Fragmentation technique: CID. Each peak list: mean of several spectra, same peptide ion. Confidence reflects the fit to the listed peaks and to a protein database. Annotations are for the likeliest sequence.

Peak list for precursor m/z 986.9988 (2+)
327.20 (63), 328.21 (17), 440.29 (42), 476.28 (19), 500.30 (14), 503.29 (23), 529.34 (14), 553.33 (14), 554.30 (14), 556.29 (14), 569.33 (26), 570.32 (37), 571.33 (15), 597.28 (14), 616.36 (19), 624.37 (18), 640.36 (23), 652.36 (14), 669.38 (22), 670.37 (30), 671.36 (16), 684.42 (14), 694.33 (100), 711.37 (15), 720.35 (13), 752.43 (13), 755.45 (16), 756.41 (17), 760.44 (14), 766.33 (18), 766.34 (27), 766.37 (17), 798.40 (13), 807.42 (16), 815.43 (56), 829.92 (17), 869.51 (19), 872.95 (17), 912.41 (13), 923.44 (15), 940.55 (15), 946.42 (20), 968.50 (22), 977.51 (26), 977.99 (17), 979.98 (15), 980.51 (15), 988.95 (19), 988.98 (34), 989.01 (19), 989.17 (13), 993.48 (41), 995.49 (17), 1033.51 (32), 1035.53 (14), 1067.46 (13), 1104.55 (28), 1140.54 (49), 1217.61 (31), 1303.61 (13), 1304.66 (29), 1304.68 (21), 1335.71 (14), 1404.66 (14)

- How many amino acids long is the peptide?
  A total of 17 residues.

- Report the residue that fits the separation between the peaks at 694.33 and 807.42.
  The interval measures 113.09 and matches leucine or isoleucine (L/I), residue mass 113.08.

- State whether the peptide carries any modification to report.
  No, nothing to report.

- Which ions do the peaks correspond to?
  {"y5": 597.28, "y6": 694.33, "y7": 807.42, "y9": 993.48, "y10": 1140.54, "y11": 1303.61, "y12": 1404.66, "b3": 327.20, "b4": 440.29, "b5": 569.33, "b6": 670.37, "b8": 980.51, "b6-18": 652.36, "b7-18": 815.43, "b9-18": 1033.51, "prec-18^2": 977.99, "b6+i": 671.36}

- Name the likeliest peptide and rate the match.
  NVLIETYFADIPAESYK (99%)

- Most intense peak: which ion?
  That's y6 at m/z 694.33, in other words the last 6 residues (PAESYK), charge 1+.

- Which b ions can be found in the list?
  b3, b4, b5, b6 and b8.